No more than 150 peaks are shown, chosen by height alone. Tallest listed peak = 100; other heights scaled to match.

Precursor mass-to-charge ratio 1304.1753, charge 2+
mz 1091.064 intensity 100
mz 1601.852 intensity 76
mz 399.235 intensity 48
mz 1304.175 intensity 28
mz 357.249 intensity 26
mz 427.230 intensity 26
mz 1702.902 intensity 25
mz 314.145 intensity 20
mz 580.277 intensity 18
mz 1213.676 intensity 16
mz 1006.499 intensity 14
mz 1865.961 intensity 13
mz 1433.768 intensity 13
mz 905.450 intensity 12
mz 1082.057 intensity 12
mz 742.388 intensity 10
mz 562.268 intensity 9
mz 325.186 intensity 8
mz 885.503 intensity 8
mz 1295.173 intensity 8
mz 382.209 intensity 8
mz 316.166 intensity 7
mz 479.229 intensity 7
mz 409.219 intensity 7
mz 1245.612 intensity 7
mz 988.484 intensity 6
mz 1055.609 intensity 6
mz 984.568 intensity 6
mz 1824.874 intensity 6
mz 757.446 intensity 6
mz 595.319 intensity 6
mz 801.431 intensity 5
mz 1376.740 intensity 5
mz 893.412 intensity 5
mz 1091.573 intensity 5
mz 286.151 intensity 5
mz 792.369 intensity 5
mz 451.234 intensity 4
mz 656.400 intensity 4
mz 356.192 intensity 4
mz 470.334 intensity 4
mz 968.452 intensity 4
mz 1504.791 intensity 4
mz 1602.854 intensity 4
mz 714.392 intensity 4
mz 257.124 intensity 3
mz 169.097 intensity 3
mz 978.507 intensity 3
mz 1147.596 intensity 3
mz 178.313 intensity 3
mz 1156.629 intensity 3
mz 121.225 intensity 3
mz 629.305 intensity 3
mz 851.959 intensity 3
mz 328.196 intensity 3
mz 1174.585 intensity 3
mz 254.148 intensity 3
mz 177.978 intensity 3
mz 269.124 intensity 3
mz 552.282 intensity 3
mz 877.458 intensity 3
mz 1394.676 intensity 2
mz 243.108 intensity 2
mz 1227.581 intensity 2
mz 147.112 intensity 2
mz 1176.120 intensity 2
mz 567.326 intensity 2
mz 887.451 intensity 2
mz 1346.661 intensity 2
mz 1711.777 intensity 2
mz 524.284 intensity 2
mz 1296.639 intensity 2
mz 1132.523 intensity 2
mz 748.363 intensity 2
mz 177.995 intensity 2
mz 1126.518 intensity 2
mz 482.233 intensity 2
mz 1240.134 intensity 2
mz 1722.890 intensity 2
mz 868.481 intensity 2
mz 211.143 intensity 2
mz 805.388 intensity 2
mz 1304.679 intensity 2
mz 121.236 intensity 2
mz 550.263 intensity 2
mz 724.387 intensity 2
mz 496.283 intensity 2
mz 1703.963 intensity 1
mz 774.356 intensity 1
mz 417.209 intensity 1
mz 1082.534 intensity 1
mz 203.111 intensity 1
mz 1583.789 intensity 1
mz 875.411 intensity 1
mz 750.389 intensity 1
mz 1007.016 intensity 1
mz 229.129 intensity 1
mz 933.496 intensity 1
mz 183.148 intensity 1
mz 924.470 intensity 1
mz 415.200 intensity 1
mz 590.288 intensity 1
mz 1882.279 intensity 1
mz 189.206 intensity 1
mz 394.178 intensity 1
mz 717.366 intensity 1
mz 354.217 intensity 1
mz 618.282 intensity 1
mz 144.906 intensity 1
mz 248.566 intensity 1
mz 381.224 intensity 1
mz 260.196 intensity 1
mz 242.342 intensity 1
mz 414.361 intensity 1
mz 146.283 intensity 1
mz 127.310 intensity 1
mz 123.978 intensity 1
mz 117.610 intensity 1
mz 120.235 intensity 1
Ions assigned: 1091.064 y21^2+, 1601.852 y16, 399.235 a6, 1304.175 p^2+, 357.249 y3, 427.230 b6, 1702.902 y17, 314.145 b5, 580.277 internal PAFYT, 1213.676 y12, 1006.499 b11, 1865.961 y18, 1433.768 y14, 905.450 b10, 1082.057 y21-H2O^2+, 742.388 b9, 885.503 y8, 1295.173 p-H2O^2+, 316.166 internal PAF, 479.229 internal PAFY, 409.219 b6-H2O, 988.484 b11-H2O, 1055.609 y10, 984.568 y9, 757.446 y7, 595.319 b8, 801.431 y16^2+, 1376.740 y13, 1091.573 y21^2+ isotope, 286.151 a5, 656.400 y6, 470.334 y4, 1504.791 y15, 1602.854 y16 isotope, 714.392 a9, 257.124 b4, 169.097 internal PA, 978.507 a11, 1147.596 y22^2+, 851.959 y17^2+, 1174.585 b13, 877.458 a10, 1394.676 b15, 243.108 internal GGAG, 147.112 y1, 1176.120 y23^2+, 567.326 a8, 887.451 b10-H2O, 524.284 b7, 1240.134 y25^2+, 868.481 y8-NH3, 211.143 internal IP, 1304.679 p^2+ isotope, 724.387 b9-H2O, 1007.016 y19^2+, 229.129 a4, 933.496 y18^2+, 183.148 internal IP-CO, 924.470 y18-H2O^2+, 260.196 y2
Peptide call: AGGAGIPAFYTPAGYGTAVQTGEIPIK - 0.99
Mods: none
Share of listed intensity explained: 82%
Order taken from the database: A1-G2, G3-A4, G16-T17, G22-E23

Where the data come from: The study's record names Yarrowia lipolytica and Rhodotorula toruloides. Sample conditions: strain: IFO0880; material: cells; method: label-free data-dependent acquisition, Orbitrap Fusion Lumos. The protein sample was treated with trypsin for digestion. Fragmentation used: HCD.